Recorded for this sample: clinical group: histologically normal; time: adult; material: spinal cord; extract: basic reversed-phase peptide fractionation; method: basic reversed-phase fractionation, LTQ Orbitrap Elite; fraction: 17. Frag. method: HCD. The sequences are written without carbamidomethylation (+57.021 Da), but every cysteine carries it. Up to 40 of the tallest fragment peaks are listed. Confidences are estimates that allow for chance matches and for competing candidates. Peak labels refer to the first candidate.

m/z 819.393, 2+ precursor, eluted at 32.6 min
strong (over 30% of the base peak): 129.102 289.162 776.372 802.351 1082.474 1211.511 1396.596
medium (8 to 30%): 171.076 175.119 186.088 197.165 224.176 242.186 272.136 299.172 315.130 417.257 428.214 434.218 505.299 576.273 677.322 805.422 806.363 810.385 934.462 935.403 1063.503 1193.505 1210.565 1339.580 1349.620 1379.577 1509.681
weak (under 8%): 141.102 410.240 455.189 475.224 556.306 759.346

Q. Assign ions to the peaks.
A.
| m/z | ion |
|---|---|
| 175.119 | y(1) |
| 289.162 | y(2) |
| 475.224 | y(4) |
| 576.273 | y(5) |
| 677.322 | y(6) |
| 806.363 | y(7) |
| 935.403 | y(8) |
| 1082.474 | y(9) |
| 1211.511 | y(10) |
| 1339.580 | y(11) |
| 1396.596 | y(12) |
| 1509.681 | y(13) |
| 242.186 | b(2) |
| 556.306 | b(5) |
| 1349.620 | b(12) |
| 272.136 | y(2)-NH3 |
| 1193.505 | y(10)-H2O |
| 1379.577 | y(12)-NH3 |
| 224.176 | b(2)-H2O |
| 410.240 | b(4)-NH3 |
| 810.385 | precursor-H2O^2+ |
| 186.088 | int GQ |
| 299.172 | int LGQ |
| 315.130 | int GQE |
| 428.214 | int LGQE |

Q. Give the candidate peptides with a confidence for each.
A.
- KLGQEFEETTADNR, probability 0.99

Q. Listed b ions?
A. b2, b5 and b12.